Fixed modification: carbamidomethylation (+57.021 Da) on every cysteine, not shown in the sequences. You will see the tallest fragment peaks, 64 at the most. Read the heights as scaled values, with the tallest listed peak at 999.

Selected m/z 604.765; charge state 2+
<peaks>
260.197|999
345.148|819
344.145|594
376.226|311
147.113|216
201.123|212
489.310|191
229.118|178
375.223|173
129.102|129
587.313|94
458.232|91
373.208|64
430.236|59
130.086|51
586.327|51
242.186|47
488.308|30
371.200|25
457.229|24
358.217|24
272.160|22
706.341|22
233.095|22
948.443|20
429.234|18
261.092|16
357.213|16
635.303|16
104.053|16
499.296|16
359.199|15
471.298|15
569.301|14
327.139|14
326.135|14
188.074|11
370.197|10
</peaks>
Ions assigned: Imm-M = 104.053; y1-H2O = 129.102; y1-NH3 = 130.086; y1 = 147.113; a2 = 233.095; b2 = 261.092; y3 = 373.208; y5 = 635.303; y6 = 706.341; y8 = 948.443
Possible identities:
  MENQAFDPEK [90%]
Mods: none
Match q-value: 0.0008
Measured neutral mass: 1207.515 Da
Stretches of unproven order: M1-E2, N3-Q4, F6-D7, P8-E9

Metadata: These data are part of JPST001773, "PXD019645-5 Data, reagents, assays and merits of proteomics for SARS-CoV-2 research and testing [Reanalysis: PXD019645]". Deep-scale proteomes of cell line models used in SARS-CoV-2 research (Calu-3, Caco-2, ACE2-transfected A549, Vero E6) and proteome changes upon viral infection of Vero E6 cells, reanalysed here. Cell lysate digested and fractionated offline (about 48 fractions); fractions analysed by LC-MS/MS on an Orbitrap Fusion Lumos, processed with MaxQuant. Digest: trypsin. The instrument used was Orbitrap Fusion Lumos.